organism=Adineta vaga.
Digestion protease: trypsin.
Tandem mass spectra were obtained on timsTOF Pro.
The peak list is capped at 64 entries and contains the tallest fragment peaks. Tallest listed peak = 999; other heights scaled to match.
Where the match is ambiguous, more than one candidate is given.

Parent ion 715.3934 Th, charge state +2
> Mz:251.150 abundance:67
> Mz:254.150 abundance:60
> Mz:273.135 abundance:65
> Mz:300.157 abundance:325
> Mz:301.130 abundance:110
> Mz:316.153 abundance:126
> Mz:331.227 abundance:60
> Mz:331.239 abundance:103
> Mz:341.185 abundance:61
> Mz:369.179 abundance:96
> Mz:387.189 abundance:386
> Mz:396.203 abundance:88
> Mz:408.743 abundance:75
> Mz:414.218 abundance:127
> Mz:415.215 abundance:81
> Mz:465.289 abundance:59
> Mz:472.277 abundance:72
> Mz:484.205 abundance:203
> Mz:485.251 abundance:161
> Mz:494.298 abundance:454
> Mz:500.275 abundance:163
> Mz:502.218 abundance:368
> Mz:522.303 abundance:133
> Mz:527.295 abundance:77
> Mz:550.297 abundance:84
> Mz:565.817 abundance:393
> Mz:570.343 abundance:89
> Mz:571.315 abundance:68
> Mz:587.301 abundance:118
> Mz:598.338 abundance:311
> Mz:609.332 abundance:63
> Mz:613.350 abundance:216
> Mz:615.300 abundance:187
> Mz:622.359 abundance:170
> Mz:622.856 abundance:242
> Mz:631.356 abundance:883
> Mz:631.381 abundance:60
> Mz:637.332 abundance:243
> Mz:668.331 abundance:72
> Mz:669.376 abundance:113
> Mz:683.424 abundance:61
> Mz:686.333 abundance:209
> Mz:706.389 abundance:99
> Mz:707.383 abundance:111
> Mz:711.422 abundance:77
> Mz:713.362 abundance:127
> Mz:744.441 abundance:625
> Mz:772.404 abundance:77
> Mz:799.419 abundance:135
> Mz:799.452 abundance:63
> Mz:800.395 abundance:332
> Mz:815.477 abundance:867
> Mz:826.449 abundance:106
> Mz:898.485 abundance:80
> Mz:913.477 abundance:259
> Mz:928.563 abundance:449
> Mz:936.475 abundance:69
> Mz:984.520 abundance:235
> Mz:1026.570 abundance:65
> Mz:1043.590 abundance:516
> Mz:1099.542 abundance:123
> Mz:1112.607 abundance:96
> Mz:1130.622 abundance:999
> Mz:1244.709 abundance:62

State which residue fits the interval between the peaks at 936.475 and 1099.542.
The two peaks differ by 163.067; this matches tyrosine (Y), residue mass 163.063.

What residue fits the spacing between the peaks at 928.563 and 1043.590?
Delta = 115.027; match: aspartate (D) (residue mass 115.027).

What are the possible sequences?
DAISDLAIHYLAK (0.99)

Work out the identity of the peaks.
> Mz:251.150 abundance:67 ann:IH internal
> Mz:254.150 abundance:60 ann:unknown
> Mz:273.135 abundance:65 ann:HY-28 internal
> Mz:300.157 abundance:325 ann:b3
> Mz:301.130 abundance:110 ann:HY internal
> Mz:316.153 abundance:126 ann:ISD internal
> Mz:331.227 abundance:60 ann:unknown
> Mz:331.239 abundance:103 ann:y3
> Mz:341.185 abundance:61 ann:unknown
> Mz:369.179 abundance:96 ann:b4-18
> Mz:387.189 abundance:386 ann:b4
> Mz:396.203 abundance:88 ann:unknown
> Mz:408.743 abundance:75 ann:unknown
> Mz:414.218 abundance:127 ann:unknown
> Mz:415.215 abundance:81 ann:unknown
> Mz:465.289 abundance:59 ann:unknown
> Mz:472.277 abundance:72 ann:unknown
> Mz:484.205 abundance:203 ann:b5-18
> Mz:485.251 abundance:161 ann:AIHY internal
> Mz:494.298 abundance:454 ann:y4
> Mz:500.275 abundance:163 ann:unknown
> Mz:502.218 abundance:368 ann:b5
> Mz:522.303 abundance:133 ann:y9^2+
> Mz:527.295 abundance:77 ann:IHYL internal
> Mz:550.297 abundance:84 ann:unknown
> Mz:565.817 abundance:393 ann:y10^2+
> Mz:570.343 abundance:89 ann:unknown
> Mz:571.315 abundance:68 ann:unknown
> Mz:587.301 abundance:118 ann:a6
> Mz:598.338 abundance:311 ann:unknown
> Mz:609.332 abundance:63 ann:unknown
> Mz:613.350 abundance:216 ann:y11-18^2+
> Mz:615.300 abundance:187 ann:b6
> Mz:622.359 abundance:170 ann:y11^2+
> Mz:622.856 abundance:242 ann:y11^2+ isotope
> Mz:631.356 abundance:883 ann:y5
> Mz:631.381 abundance:60 ann:unknown
> Mz:637.332 abundance:243 ann:unknown
> Mz:668.331 abundance:72 ann:b7-18
> Mz:669.376 abundance:113 ann:unknown
> Mz:683.424 abundance:61 ann:unknown
> Mz:686.333 abundance:209 ann:b7
> Mz:706.389 abundance:99 ann:prec-18^2+
> Mz:707.383 abundance:111 ann:unknown
> Mz:711.422 abundance:77 ann:unknown
> Mz:713.362 abundance:127 ann:unknown
> Mz:744.441 abundance:625 ann:y6
> Mz:772.404 abundance:77 ann:unknown
> Mz:799.419 abundance:135 ann:b8
> Mz:799.452 abundance:63 ann:unknown
> Mz:800.395 abundance:332 ann:unknown
> Mz:815.477 abundance:867 ann:y7
> Mz:826.449 abundance:106 ann:unknown
> Mz:898.485 abundance:80 ann:unknown
> Mz:913.477 abundance:259 ann:unknown
> Mz:928.563 abundance:449 ann:y8
> Mz:936.475 abundance:69 ann:b9
> Mz:984.520 abundance:235 ann:unknown
> Mz:1026.570 abundance:65 ann:y9-17
> Mz:1043.590 abundance:516 ann:y9
> Mz:1099.542 abundance:123 ann:b10
> Mz:1112.607 abundance:96 ann:y10-18
> Mz:1130.622 abundance:999 ann:y10
> Mz:1244.709 abundance:62 ann:unknown

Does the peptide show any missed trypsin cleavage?
No missed cleavages.

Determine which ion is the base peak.
m/z 1130.622 is identified as y10, representing the last 10 residues (SDLAIHYLAK), charge 1+.

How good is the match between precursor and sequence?
The mass error is +7.7 ppm, as the calculated m/z is 715.3879.

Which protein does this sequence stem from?
T-complex protein 1 subunit delta (EDS130_LOCUS16495, A0A814J6Q6, Adineta ricciae), residues 317 to 329; number of other genes with the same peptide: 4.